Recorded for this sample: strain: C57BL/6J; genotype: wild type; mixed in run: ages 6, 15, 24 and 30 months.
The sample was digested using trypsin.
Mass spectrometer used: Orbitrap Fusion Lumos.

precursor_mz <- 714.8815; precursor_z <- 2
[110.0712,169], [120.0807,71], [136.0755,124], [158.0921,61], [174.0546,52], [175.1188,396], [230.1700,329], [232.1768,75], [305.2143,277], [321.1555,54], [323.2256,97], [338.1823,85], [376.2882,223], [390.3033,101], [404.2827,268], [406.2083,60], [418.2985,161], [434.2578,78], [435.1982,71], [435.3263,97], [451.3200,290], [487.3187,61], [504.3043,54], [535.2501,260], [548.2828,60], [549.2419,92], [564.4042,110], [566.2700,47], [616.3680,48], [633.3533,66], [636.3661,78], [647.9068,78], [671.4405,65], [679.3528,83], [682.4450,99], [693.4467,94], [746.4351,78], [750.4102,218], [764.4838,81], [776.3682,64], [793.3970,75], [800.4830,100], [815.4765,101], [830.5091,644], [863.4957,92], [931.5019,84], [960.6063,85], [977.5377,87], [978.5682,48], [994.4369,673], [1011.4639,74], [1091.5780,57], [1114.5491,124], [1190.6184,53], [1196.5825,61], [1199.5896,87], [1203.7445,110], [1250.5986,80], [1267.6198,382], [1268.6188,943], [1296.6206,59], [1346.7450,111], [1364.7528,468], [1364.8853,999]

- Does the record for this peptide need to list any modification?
  Yes; a TMTpro tag on the N-terminus and dioxidation on W2.

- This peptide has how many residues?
  Residue count: 8.

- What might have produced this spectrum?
  (tmtpro)-LW(diox)NLNNYR
Confidence: probable, 90%

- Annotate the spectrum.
  immonium Y 136.0755 | y1-17 158.0921 | y1 175.1188 | intact tag 305.2143 | y2-17 321.1555 | y2 338.1823 | a1 390.3033 | b1 418.2985 | y3-17 435.1982 | y4-17 549.2419 | y4 566.2700 | b2 636.3661 | y5 679.3528 | b3 750.4102 | y6-17 776.3682 | y6 793.3970 | b4 863.4957 | b5 977.5377 | y7-17 994.4369 | y7 1011.4639 | b6 1091.5780